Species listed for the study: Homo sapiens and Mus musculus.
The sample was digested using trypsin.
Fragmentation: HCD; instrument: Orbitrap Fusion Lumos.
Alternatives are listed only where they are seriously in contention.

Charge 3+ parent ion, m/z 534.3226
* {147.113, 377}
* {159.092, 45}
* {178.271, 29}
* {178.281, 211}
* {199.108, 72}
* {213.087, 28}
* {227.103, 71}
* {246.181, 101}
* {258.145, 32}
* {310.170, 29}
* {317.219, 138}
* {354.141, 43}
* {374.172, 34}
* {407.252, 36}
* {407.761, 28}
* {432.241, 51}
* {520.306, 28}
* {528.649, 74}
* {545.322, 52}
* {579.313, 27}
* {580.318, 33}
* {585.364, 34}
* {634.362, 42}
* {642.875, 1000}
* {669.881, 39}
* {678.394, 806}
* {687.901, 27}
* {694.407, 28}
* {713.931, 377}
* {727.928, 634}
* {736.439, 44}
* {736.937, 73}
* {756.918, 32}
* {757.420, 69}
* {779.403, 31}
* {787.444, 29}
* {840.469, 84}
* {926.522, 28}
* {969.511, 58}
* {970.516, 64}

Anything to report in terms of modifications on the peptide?
No, there is none to report.

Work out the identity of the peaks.
y1 (147.113), y2 (246.181), y3 (317.219), y7(2+) (407.761), b4 (545.322), b6 (787.444), b9(2+) (585.364), b10(2+) (642.875), b11(2+) (678.394), b12(2+) (727.928), y12-H2O(2+) (713.931), b7-NH3 (926.522), b8-NH3(2+) (520.306), b10-NH3(2+) (634.362), b11-NH3(2+) (669.881), parent-NH3(3+) (528.649)

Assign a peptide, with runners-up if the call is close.
RQFLLERLLDAVK - confident